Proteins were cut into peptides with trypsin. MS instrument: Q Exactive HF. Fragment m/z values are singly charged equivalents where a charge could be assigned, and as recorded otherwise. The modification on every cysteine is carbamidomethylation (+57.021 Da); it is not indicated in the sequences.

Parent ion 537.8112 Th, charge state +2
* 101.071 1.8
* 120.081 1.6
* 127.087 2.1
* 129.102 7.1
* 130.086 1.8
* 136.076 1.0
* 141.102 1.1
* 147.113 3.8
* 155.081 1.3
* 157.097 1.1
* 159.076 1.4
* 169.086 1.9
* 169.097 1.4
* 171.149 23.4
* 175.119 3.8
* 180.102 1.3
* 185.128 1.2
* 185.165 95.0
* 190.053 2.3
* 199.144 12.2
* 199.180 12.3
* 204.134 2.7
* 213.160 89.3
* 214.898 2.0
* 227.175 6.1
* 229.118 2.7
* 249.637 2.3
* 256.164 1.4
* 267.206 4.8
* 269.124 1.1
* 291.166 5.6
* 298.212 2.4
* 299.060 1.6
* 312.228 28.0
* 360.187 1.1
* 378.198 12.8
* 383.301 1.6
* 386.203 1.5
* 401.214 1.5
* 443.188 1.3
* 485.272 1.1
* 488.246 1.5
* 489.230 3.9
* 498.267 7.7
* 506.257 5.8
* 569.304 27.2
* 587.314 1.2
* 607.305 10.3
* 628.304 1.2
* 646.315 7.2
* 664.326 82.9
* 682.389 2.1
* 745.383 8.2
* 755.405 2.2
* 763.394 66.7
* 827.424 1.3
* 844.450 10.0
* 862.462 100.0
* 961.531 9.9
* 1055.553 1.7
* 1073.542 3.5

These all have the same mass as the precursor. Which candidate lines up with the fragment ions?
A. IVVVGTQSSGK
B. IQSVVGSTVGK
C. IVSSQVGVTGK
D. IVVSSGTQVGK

Chosen: A (IVVVGTQSSGK). b and y ions matched in the spectrum: 12 for A, 3 for B, 5 for C and 7 for D.

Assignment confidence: confident
Fragment annotation: 862.462 is y9, 185.165 is a2, 213.160 is b2, 664.326 is y7, 763.394 is y8, 312.228 is b3, 171.149 is int. VV-CO, 378.198 is y4, 199.144 is int. VV, 607.305 is y6, 844.450 is y9-H2O, 961.531 is y10, 745.383 is y8-H2O, 646.315 is y7-H2O, 129.102 is y1-H2O, 506.257 is y5, 291.166 is y3, 489.230 is y5-NH3, 147.113 is y1, 204.134 is y2, 298.212 is int. VVV, 130.086 is y1-NH3, 101.071 is imm(Q), 488.246 is y5-H2O, 386.203 is int. VGTQ, 256.164 is int. VVG, 159.076 is int. GT, 157.097 is int. VG, 360.187 is y4-H2O